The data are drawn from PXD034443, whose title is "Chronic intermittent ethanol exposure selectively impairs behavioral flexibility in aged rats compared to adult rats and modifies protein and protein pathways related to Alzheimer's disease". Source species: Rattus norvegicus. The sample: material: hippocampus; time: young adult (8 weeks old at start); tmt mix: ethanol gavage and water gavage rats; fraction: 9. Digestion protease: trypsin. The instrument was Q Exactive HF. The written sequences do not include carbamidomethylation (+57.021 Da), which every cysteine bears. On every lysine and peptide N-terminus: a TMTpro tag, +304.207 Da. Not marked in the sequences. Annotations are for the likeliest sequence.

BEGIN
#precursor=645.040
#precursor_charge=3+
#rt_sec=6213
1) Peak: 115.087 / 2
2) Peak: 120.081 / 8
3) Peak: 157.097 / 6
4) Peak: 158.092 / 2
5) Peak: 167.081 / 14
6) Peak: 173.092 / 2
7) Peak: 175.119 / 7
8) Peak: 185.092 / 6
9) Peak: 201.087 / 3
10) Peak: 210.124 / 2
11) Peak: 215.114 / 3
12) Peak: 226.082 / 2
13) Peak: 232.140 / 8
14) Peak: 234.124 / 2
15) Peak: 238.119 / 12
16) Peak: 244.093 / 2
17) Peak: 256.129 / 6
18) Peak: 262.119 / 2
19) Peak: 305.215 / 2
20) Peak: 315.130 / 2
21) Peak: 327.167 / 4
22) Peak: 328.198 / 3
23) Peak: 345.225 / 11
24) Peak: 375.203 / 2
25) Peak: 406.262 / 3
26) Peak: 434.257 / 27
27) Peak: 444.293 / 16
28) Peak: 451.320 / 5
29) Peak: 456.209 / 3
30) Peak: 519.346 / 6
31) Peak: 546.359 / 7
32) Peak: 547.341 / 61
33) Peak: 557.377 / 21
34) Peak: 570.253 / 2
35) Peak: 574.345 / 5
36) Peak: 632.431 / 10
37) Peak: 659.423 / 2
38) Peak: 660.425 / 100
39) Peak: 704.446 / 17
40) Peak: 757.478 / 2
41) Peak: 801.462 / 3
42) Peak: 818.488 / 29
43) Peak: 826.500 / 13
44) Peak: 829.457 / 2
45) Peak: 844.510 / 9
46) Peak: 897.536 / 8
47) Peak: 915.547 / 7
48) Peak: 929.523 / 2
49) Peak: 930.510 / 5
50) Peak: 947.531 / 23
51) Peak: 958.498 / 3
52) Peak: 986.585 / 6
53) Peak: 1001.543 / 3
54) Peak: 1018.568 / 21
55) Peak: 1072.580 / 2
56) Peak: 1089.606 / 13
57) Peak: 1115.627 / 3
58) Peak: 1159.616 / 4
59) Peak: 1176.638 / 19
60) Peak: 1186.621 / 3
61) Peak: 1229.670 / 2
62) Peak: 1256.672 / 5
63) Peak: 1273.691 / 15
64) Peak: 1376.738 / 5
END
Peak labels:
m/z 175.119: y1
m/z 232.140: y2
m/z 345.225: y3
m/z 444.293: y4
m/z 557.377: y5
m/z 704.446: y6
m/z 818.488: y7
m/z 947.531: y8
m/z 1018.568: y9
m/z 1089.606: y10
m/z 1176.638: y11
m/z 1273.691: y12
m/z 434.257: b1
m/z 547.341: b2
m/z 660.425: b3
m/z 757.478: b4
m/z 844.510: b5
m/z 915.547: b6
m/z 986.585: b7
m/z 1115.627: b8
m/z 1229.670: b9
m/z 1376.738: b10
m/z 158.092: y1-NH3
m/z 215.114: y2-NH3
m/z 328.198: y3-NH3
m/z 801.462: y7-NH3
m/z 929.523: y8-H2O
m/z 930.510: y8-NH3
m/z 1001.543: y9-NH3
m/z 1072.580: y10-NH3
m/z 1159.616: y11-NH3
m/z 1256.672: y12-NH3
m/z 826.500: b5-H2O
m/z 897.536: b6-H2O
m/z 406.262: a1
m/z 519.346: a2
m/z 632.431: a3
m/z 157.097: internal PS-CO
m/z 167.081: internal PS-H2O
m/z 173.092: internal AE-CO
m/z 185.092: internal PS
m/z 201.087: internal AE
m/z 226.082: internal EN-H2O
m/z 234.124: internal NF-CO
m/z 238.119: internal PSA-H2O
m/z 244.093: internal EN
m/z 256.129: internal PSA
m/z 262.119: internal NF
m/z 315.130: internal AEN
m/z 327.167: internal PSAA
m/z 375.203: internal NFL
m/z 456.209: internal PSAAE
m/z 570.253: internal PSAAEN
m/z 120.081: Imm-F
m/z 305.215: cleaved tag
Best match: ELLPSAAENFLVLGR (99%)
Monoisotopic mass: 1932.1005 Da | Bond coverage: 14 of 14 | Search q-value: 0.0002 | From protein: IQ calmodulin-binding motif-containing protein 1 (Iqcb1, A0A8I5ZLP5) | Residues: 106-120 | Protein's organism: Rattus norvegicus | Precursor neutral mass: 1932.098 Da | Stretches of unproven order: none